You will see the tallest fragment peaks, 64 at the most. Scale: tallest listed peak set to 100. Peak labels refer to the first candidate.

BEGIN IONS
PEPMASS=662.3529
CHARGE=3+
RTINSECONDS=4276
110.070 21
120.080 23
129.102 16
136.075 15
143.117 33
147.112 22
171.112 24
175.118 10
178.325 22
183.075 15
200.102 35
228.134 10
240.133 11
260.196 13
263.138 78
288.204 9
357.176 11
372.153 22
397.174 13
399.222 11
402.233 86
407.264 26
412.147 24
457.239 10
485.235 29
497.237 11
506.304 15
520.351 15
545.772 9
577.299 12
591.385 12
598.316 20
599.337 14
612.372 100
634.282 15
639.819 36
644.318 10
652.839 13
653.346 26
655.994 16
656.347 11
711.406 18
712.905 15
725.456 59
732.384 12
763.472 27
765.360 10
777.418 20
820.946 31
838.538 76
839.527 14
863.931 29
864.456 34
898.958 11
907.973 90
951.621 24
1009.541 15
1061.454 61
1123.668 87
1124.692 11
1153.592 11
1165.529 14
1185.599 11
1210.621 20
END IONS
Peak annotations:
y1 +R	175.118
y2 +I	288.204
y8 2+	506.304
y9 2+ +W	599.337
y11 2+ +NI	712.905
y12 2+ +E	777.418
y13 2+ +S	820.946
y14 2+ +S	864.456
y15 2+ +S	907.973
b2 +GL	171.112
y15-H2O 2+	898.958
b3-H2O	240.133
a2	143.117
parent-H2O 3+	656.347
internal ENI	357.176
Best candidate: GLSSSENIWLPRDELIR
Posterior probability: 99%
Mods: none | Mass error: -0.5 ppm | Matched intensity: 21% | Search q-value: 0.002

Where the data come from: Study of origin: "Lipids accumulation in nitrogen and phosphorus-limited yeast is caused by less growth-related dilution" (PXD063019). The study's record names Yarrowia lipolytica and Rhodotorula toruloides. Sample details: strain: IFO0880; material: cells; method: label-free data-dependent acquisition, Orbitrap Fusion Lumos. The digestion used trypsin. These are HCD spectra.